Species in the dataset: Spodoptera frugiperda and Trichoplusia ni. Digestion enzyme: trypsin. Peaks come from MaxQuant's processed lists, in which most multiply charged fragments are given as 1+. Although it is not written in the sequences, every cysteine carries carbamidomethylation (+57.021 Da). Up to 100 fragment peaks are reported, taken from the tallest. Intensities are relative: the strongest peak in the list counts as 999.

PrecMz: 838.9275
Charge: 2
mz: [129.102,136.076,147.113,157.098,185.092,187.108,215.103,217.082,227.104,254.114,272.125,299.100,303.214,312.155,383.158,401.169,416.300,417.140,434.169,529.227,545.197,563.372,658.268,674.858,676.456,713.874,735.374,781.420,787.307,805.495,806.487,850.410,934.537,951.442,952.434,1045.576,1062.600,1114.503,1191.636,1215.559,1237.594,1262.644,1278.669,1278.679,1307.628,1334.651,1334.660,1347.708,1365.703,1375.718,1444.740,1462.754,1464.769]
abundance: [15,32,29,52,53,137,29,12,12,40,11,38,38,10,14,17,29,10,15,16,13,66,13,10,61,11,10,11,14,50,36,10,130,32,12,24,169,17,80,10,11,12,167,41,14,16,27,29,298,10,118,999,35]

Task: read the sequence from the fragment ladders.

At charge 2+, a precursor m/z of 838.9275 gives a neutral mass of 1675.840 Da.

y series read C-terminus first; origin at water plus a proton (19.018):
y1 147.113: +128.095 = K
y2 303.214: +156.101 = R
y3 416.300: +113.086 = L/I
y4 563.372: +147.072 = F
y5 676.456: +113.084 = L/I
y6 805.495: +129.039 = E
y7 934.537: +129.042 = E
y8 1062.600: +128.063 = Q
y9 1191.636: +129.036 = E
y10 1278.669: +87.033 = S
y11 1365.703: +87.034 = S
y12 1462.754: +97.051 = P
From the end of the y ladder to the whole peptide (MH+): 214.09 = maybe D + V; order not shown

We read the b series from the N-terminus, starting from a proton (1.007):
b2 215.103: +214.096 = maybe D + V; order not shown
b3 312.155: +97.052 = P
b? 1114.503: +802.348 = a gap of unknown composition

So far the sequence reads (214.096 Da)PSSEQEELFLRK, with masses in place of the unread parts. Read L as L or I.

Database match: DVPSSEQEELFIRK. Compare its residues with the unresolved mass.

Gap 214.096 -> DV (214.095)
Whole peptide: calculated 1675.842 Da, measured 1675.840.

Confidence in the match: very strong, 99%
Marked peaks:
129.102  y1-18
147.113  y1
157.098  int. PS-28
185.092  int. PS
187.108  a2
215.103  b2
217.082  int. SE
254.114  int. PSS-18
272.125  int. PSS
303.214  y2
312.155  b3
401.169  int. PSSE
416.300  y3
529.227  int. PSSEQ
563.372  y4
658.268  int. PSSEQE
676.456  y5
781.420  y13^2
805.495  y6
934.537  y7
1045.576  y8-17
1062.600  y8
1114.503  b10
1191.636  y9
1278.669  y10
1347.708  y11-18
1365.703  y11
1444.740  y12-18
1462.754  y12